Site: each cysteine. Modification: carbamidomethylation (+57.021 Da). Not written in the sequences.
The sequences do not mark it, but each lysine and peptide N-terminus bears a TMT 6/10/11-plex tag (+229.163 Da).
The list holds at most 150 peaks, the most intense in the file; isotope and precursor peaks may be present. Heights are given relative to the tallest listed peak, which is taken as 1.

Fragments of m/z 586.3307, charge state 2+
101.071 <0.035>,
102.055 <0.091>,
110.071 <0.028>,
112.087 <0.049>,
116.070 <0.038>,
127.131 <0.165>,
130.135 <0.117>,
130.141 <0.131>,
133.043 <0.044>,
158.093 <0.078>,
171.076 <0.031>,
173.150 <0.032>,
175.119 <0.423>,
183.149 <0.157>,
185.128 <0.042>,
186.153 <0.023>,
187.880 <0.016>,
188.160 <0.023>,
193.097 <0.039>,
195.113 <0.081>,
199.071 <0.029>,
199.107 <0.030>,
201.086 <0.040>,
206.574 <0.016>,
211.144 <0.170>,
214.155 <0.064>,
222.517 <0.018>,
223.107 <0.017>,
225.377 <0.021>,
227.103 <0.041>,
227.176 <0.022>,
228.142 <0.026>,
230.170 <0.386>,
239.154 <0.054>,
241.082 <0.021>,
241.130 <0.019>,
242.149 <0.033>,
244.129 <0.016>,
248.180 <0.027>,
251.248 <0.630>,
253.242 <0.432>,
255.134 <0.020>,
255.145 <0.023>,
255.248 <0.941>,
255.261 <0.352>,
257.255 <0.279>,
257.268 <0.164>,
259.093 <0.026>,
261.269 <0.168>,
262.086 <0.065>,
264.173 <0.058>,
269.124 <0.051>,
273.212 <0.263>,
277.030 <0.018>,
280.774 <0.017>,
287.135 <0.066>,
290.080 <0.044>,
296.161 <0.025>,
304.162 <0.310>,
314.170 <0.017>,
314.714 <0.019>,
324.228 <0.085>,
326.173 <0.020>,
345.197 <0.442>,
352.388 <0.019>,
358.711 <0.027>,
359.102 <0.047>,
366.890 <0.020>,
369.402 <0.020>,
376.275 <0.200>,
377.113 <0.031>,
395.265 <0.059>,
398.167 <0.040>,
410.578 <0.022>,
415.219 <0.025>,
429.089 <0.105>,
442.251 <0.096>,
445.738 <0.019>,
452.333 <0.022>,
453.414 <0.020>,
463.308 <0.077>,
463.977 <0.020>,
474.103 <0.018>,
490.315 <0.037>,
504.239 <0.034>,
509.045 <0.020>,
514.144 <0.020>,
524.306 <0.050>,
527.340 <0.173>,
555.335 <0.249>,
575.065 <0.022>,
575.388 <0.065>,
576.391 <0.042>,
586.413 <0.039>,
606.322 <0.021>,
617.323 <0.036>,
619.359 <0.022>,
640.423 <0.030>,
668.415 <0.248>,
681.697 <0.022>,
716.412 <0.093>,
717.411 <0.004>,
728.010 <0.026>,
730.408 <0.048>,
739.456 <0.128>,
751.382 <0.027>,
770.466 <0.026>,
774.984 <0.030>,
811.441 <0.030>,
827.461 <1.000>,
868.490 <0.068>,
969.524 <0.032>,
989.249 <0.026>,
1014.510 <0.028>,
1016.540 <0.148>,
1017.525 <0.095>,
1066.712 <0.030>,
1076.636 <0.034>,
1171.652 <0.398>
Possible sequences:
* DPILAEER	99%
Mods: only the fixed ones
Formula: C48[13C]4H87N12[15N]O17
Monoisotopic mass: 1170.6447 Da
Precursor mass error: +1.8 ppm
Explained intensity: 43%
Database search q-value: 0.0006
From protein: Eukaryotic translation initiation factor 3 subunit B (EIF3B, A0A3Q2FXZ0)
Species: Cyprinodon variegatus
Neutral mass: 1170.647 Da
Fragment assignments: 102.055 = imm E | 112.087 = imm R-NH3 | 127.131 = tag reporter | 130.135 = tag reporter | 130.141 = tag reporter | 158.093 = y1-NH3 | 175.119 = y1 | 230.170 = cleaved tag | 287.135 = y2-NH3 | 296.161 = int. LAE-H2O | 304.162 = y2 | 314.170 = int. LAE | 324.228 = int. PIL | 345.197 = b1 | 395.265 = int. PILA | 442.251 = b2 | 504.239 = y4 | 524.306 = int. PILAE | 527.340 = a3 | 555.335 = b3 | 617.323 = y5 | 640.423 = a4 | 668.415 = b4 | 730.408 = y6 | 739.456 = b5 | 827.461 = y7 | 868.490 = b6 | 1171.652 = precursor

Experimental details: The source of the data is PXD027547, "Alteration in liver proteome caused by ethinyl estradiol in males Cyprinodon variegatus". Sample organism: Cyprinodon variegatus. Experimental condition: run type: fraction series; material: liver; sex: male; TMT mix: 5 ethinyl estradiol 100 ng/L pools and 5 solvent control (DMSO) pools; time: 7 days exposure. Cleaved with trypsin. Source instrument: LTQ Orbitrap Elite.